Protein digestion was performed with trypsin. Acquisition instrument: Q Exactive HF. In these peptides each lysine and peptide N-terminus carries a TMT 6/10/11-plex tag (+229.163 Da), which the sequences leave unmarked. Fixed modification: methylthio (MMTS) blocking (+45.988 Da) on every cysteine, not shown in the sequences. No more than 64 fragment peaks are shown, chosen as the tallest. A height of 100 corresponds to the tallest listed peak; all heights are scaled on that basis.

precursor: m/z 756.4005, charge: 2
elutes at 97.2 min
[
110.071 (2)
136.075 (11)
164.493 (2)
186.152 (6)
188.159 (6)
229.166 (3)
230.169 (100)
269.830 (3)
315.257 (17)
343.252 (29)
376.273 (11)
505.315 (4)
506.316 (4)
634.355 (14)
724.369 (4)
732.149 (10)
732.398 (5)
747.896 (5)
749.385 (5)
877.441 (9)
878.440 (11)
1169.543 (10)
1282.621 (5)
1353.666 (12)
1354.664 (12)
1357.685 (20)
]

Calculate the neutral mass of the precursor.
A neutral mass of 1510.786 Da follows from (m/z − 1.00728) × 2.

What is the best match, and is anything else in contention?
* IYEQDEEK (0.99)

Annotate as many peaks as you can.
136.075 is imm(Y), 230.169 is intact tag, 315.257 is a1, 343.252 is b1, 376.273 is y1, 505.315 is y2, 506.316 is b2, 634.355 is y3, 749.385 is y4, 877.441 is y5, 878.440 is b5, 1169.543 is y7

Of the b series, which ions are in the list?
b1, b2 and b5.

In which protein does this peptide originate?
Glyoxalase domain-containing protein 4 (Glod4, Q9CPV4, Mus musculus), residues 163 to 170 (shared; other genes: 2).

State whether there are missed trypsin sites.
No missed sites.